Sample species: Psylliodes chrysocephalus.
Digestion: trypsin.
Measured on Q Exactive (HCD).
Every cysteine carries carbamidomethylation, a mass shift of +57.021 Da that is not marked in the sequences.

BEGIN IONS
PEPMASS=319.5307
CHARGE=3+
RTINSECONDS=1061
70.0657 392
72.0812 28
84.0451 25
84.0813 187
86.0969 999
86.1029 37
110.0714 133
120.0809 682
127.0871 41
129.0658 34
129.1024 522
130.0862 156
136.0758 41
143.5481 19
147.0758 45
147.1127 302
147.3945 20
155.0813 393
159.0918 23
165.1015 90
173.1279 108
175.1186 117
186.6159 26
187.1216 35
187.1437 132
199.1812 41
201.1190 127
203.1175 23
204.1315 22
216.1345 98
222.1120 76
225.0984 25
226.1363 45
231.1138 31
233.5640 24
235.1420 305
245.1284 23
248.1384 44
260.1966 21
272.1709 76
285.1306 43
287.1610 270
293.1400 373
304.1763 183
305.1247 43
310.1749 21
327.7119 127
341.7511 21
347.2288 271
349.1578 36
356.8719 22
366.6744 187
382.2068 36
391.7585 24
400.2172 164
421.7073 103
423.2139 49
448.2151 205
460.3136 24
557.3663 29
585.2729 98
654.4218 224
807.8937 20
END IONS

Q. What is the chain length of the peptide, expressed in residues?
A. Peptide length = 9 residues.

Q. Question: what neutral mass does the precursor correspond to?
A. In daltons, 955.570, from (m/z − 1.00728) × 3.

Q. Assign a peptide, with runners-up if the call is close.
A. SSKPPLSLK, 0.99

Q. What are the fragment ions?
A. 70.0657 [imm(P)]; 84.0813 [imm(K-17)]; 86.0969 [imm(L/I)]; 129.1024 [y1-18]; 130.0862 [y1-17]; 147.0758 [a2]; 147.1127 [y1]; 260.1966 [y2]; 327.7119 [y6^2]; 347.2288 [y3]; 382.2068 [b4-18]; 391.7585 [y7^2]; 400.2172 [b4]; 460.3136 [y4]; 557.3663 [y5]; 654.4218 [y6]

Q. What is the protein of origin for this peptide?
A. Acyl carrier protein (PSYICH_LOCUS10494, A0A9P0D144), residues 65 to 73.

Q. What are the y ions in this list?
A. y1, y2, y3, y4, y5, y6 and y7.

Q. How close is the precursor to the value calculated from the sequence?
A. By calculation the m/z is 319.5307, which means an error of 0.0 ppm.